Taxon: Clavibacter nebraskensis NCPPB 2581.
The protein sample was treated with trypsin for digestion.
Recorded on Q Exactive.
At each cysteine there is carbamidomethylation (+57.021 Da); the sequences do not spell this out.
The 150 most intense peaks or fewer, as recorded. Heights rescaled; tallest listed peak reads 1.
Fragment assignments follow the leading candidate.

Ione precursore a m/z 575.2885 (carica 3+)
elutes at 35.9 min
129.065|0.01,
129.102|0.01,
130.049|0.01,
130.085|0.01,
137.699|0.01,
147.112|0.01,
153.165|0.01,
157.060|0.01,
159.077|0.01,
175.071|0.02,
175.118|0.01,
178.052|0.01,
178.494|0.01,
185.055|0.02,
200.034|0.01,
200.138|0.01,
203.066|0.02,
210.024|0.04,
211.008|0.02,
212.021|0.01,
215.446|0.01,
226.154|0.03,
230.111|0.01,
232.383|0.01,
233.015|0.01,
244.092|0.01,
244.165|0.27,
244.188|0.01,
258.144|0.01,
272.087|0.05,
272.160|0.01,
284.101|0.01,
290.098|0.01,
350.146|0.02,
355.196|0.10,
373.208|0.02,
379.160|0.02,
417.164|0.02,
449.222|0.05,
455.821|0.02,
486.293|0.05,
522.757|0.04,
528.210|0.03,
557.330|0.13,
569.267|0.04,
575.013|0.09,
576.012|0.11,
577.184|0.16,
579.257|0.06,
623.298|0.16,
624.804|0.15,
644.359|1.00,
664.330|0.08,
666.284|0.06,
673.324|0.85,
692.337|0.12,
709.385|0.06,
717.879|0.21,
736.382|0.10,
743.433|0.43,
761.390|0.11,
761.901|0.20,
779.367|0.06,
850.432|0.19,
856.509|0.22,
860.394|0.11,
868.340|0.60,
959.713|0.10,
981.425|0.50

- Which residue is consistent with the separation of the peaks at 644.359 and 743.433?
  The observed gap, 99.074, agrees with the residue mass of valine (V), 99.068.

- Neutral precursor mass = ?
  It comes to 1722.844 Da, via (m/z − 1.00728) × 3.

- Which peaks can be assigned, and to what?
  y1 = 147.112, y2 = 244.165, y3 = 373.208, y4 = 486.293, y5 = 557.330, y6 = 644.359, y7 = 743.433, y8 = 856.509, y13^2 = 717.879, y14^2 = 761.390, b2 = 203.066, b3 = 290.098, b8 = 868.340, b9 = 981.425, y1-H2O = 129.102, y1-NH3 = 130.085, y2-H2O = 226.154, y3-H2O = 355.196, b2-H2O = 185.055, b3-H2O = 272.087, a2 = 175.071, internal SA = 159.077, internal TQ = 230.111, internal VSA = 258.144, internal SAI = 272.160, internal PDH = 350.146, internal PDHTQI = 692.337

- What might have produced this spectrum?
  N[Deamidated]SSPDHTQIVSAIEPK
Posterior probability: 0.98
Not ruled out: n/a